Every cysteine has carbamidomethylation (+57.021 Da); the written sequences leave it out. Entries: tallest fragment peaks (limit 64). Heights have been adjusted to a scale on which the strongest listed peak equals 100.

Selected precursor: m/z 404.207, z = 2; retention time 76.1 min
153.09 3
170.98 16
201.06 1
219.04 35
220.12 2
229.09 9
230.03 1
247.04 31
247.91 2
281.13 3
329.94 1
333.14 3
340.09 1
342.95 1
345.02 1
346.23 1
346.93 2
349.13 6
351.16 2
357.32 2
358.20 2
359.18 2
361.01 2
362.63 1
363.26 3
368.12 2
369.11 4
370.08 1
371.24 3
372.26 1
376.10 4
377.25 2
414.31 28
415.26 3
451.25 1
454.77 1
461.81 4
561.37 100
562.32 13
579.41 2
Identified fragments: 414.31 [y4]; 561.37 [y5 +F]; 247.04 [b2 +DM]; 376.10 [b3-H2O]; 219.04 [a2]; 229.09 [y2 or b2-H2O]; 415.26 [y4 13C]
Potential peptides:
#1 DMFGKPL: high, 99%
Chemical formula: C37H58N8O10S; Bonds covered: 2 of 6; Source protein: 3'(2'),5'-bisphosphate nucleotidase (tol1, O94505); Protein positions: 303-309; Measured neutral mass: 806.399 Da

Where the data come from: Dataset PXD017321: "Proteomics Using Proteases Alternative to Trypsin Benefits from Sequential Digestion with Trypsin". Material from Schizosaccharomyces pombe OY26 was analysed. Sample details: strain: oy26; material: whole cell lysate; extract: in-gel digest with AspN. Enzyme: Asp-N. Instrument: LTQ Orbitrap Elite (fragmentation by CID). Low-resolution MS/MS; allow 0.5 m/z on fragment masses.